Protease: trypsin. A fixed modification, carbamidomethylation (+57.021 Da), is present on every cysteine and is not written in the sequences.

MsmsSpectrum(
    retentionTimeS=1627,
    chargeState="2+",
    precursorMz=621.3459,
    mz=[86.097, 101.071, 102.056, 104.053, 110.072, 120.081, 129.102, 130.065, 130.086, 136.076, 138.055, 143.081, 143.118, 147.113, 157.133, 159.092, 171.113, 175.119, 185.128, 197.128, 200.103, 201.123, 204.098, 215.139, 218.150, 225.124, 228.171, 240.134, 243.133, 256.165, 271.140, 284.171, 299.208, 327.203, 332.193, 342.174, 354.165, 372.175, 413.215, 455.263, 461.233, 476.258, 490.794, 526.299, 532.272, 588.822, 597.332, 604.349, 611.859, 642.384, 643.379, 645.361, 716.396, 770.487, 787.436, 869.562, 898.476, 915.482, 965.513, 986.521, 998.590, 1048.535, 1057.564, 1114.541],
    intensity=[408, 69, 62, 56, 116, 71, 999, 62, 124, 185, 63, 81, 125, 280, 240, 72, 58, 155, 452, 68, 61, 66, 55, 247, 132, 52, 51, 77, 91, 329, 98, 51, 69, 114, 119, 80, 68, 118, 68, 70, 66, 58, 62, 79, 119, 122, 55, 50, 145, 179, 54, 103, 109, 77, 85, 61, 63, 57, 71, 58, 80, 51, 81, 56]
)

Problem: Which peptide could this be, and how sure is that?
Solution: LAAAQAAIAEKNA
Chance of being right: 99%
Next best: none

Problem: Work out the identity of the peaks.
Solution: 204.098 = y2, 332.193 = y3, 461.233 = y4, 532.272 = y5, 645.361 = y6, 716.396 = y7, 787.436 = y8, 915.482 = y9, 986.521 = y10, 1057.564 = y11, 185.128 = b2, 256.165 = b3, 327.203 = b4, 455.263 = b5, 526.299 = b6, 597.332 = b7, 898.476 = y9-NH3, 157.133 = a2, 228.171 = a3, 299.208 = a4, 271.140 = internal-AAQ, 86.097 = imm L/I, 101.071 = imm Q, 102.056 = imm E

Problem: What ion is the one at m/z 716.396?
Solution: The peak at m/z 716.396 comes from y7, that is, the last 7 residues (AIAEKNA), charge 1+.